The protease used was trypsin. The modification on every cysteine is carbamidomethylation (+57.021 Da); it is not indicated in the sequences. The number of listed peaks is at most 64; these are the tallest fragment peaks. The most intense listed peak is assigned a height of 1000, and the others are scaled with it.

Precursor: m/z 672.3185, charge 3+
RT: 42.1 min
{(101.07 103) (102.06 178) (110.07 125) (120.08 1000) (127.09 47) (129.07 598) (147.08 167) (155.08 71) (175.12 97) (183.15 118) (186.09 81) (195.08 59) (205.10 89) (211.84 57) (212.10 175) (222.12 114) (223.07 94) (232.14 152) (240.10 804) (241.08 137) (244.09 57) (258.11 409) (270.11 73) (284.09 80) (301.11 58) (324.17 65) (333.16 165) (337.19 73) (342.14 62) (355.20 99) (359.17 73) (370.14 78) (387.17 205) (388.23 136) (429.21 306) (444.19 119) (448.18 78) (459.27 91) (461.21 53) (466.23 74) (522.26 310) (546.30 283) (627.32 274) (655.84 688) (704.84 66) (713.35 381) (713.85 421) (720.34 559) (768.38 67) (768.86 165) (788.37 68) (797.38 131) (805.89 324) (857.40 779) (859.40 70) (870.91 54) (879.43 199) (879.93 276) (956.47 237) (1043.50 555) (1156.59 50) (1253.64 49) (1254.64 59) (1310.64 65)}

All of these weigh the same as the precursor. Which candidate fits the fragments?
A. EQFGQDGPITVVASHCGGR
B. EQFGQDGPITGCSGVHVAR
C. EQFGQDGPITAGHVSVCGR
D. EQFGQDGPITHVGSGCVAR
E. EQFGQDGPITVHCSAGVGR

Candidate E, EQFGQDGPITVHCSAGVGR. The b and y ion matches total 13 for A, 12 for B, 13 for C, 12 for D and 15 for E.

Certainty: 99%
Matched peaks:
| m/z | ion |
|---|---|
| 175.12 | y1 |
| 232.14 | y2 |
| 388.23 | y4 |
| 459.27 | y5 |
| 546.30 | y6 |
| 1043.50 | y10 |
| 522.26 | y10++ |
| 1156.59 | y11 |
| 1253.64 | y12 |
| 627.32 | y12++ |
| 655.84 | y13++ |
| 713.35 | y14++ |
| 805.89 | y16++ |
| 879.43 | y17++ |
| 258.11 | b2 |
| 704.84 | y14-NH3++ |
| 768.38 | y15-H2O++ |
| 768.86 | y15-NH3++ |
| 797.38 | y16-NH3++ |
| 870.91 | y17-NH3++ |
| 240.10 | b2-H2O |
| 241.08 | b2-NH3 |
| 387.17 | b3-H2O |
| 444.19 | b4-H2O |
| 102.06 | a1 |
| 127.09 | int GP-CO |
| 129.07 | int AG |
| 155.08 | int GP |
| 186.09 | int GQ |
| 205.10 | int FG |
| 244.09 | int QD |
| 270.11 | int DGP |
| 301.11 | int GQD |
| 333.16 | int QFG |
| 448.18 | int FGQD |
| 461.21 | int QFGQ |
| 101.07 | immonium Q |
| 110.07 | immonium H |
| 120.08 | immonium F |
| 713.85 | y14++ M+1 |
| 879.93 | y17++ M+1 |
| 1254.64 | y12 M+1 |